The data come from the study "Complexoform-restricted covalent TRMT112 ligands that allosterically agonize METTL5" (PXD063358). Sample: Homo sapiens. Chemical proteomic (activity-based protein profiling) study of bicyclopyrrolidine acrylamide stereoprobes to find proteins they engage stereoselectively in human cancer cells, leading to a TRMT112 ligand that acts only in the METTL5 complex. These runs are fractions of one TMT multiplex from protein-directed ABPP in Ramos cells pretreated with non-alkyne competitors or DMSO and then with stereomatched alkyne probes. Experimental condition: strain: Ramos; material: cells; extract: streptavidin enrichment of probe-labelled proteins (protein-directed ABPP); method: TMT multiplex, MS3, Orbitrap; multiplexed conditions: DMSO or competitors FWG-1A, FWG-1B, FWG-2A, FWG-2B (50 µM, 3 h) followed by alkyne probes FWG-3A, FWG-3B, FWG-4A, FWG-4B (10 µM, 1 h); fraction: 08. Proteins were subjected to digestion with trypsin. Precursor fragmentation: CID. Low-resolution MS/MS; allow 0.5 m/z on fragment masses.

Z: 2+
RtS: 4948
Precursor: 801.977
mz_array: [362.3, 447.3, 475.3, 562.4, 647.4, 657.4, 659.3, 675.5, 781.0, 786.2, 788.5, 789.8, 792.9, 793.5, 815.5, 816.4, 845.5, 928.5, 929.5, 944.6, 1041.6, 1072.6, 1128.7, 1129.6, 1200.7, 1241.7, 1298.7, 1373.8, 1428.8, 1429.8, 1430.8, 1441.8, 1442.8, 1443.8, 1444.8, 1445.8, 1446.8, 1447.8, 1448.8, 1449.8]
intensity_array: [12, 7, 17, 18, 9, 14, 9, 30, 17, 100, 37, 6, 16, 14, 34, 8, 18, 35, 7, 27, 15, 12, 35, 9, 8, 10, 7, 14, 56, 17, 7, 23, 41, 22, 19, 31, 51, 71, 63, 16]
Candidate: [TMTpro]-GLSIIGVQQIDR (0.99)
Calculated mass: 1601.9425 Da
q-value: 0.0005
Source protein: Threonylcarbamoyladenosine tRNA methylthiotransferase (CDKAL1, Q5VV42)
Position in protein: 151-162
Organism: Homo sapiens
Order taken from the database: I10-D11
Ions assigned:
b1 362.3
a2 447.3
b2 475.3
b3 562.4
a4 647.4
b4-H2O 657.4
y5 659.3
b4 675.5
b5 788.5
prec-H2O^2 792.9
y7 815.5
y7 isotope 816.4
b6 845.5
y8 928.5
y8 isotope 929.5
b7 944.6
y9 1041.6
b8 1072.6
y10 1128.7
y10 isotope 1129.6
b9 1200.7
y11 1241.7
b11 1428.8
b11 isotope 1429.8